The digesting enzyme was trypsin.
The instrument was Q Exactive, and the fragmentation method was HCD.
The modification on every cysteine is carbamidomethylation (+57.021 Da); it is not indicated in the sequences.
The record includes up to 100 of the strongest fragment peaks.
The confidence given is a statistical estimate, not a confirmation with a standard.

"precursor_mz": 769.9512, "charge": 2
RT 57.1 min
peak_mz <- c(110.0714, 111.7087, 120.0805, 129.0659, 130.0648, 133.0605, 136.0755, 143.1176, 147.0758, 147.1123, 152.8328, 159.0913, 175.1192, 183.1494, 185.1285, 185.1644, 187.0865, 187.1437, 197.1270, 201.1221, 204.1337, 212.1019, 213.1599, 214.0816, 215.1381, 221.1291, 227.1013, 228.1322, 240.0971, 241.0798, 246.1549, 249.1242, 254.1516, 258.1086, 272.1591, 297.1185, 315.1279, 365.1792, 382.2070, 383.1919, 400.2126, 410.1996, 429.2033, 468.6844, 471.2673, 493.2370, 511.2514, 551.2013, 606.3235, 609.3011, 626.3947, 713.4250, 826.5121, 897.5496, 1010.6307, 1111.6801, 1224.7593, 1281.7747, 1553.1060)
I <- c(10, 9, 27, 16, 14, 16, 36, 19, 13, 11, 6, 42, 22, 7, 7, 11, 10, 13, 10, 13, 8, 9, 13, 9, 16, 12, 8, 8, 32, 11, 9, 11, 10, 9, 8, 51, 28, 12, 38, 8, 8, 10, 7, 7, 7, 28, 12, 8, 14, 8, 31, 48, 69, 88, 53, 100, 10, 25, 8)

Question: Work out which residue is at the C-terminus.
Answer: Arginine (R)

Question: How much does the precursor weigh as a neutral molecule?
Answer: Neutral mass: 1537.888 Da; formula: (m/z − 1.00728) × 2.

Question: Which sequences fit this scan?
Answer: EQGITLALSPVALAR 99%

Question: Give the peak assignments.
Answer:
- 175.12: y1
- 246.15: y2
- 626.39: y6
- 713.43: y7
- 826.51: y8
- 897.55: y9
- 1010.63: y10
- 1111.68: y11
- 1224.76: y12
- 1281.77: y13
- 258.11: b2
- 315.13: b3
- 240.10: b2-H2O
- 241.08: b2-NH3
- 297.12: b3-H2O
- 410.20: b4-H2O
- 511.25: b5-H2O
- 185.13: int LA
- 187.14: int IT-CO
- 197.13: int PV
- 201.12: int LS
- 215.14: int IT
- 272.16: int GIT